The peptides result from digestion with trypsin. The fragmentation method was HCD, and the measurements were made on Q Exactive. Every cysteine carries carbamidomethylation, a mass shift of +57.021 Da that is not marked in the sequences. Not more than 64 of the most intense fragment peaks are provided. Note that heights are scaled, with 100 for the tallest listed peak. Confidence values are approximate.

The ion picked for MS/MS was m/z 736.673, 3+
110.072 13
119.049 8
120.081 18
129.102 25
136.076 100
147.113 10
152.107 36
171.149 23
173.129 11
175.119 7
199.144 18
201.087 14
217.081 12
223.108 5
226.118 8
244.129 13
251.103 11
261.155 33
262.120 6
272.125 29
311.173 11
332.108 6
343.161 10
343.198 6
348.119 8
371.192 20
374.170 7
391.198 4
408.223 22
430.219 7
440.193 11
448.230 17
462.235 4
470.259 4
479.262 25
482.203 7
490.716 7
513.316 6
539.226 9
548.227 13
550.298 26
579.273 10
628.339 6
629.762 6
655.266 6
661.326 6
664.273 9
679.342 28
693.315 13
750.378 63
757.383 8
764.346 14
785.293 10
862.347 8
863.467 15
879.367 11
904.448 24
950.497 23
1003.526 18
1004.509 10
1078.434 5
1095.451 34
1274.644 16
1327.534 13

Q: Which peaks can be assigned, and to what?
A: y1 +K (147.11), y2 +N (261.16), y3 +F (408.22), y4 +A (479.26), y5 +A (550.30), y6 +E (679.34), y7 +A (750.38), y8 +I (863.47), y9 +S (950.50), b2 +NK(+68.03) (311.17), b3 +H (448.23), b4 +M (579.27), b5 +N (693.32), b6 +A (764.35), b7^2+ +D (440.19), b8^2+ +T (490.72), b9 +D (1095.45), b9^2+ (548.23), b10^2+ +Y (629.76), y1-18 (129.10), y2-17 (244.13), y3-17 (391.20), y4-17 (462.24), y6-18 (661.33), b3-18 (430.22), b6-17^2+ (374.17), b7-17 (862.35), b8-17^2+ (482.20), b9-17 (1078.43), b9-18^2+ (539.23), b11-18 (1327.53), b11-18^2+ (664.27), int. AE (201.09), int. DT (217.08), int. YS-28 (223.11), int. YS (251.10), int. FN (262.12), int. AEA (272.13), int. DTD (332.11), int. AEAA (343.16), imm H (110.07), imm F (120.08), imm Y (136.08)

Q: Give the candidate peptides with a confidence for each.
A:
- NK(+68.03)HMNADTDYSIAEAAFNK, probability 0.99

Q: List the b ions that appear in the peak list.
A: b2, b3, b4, b5, b6, b7, b8, b9 and b10.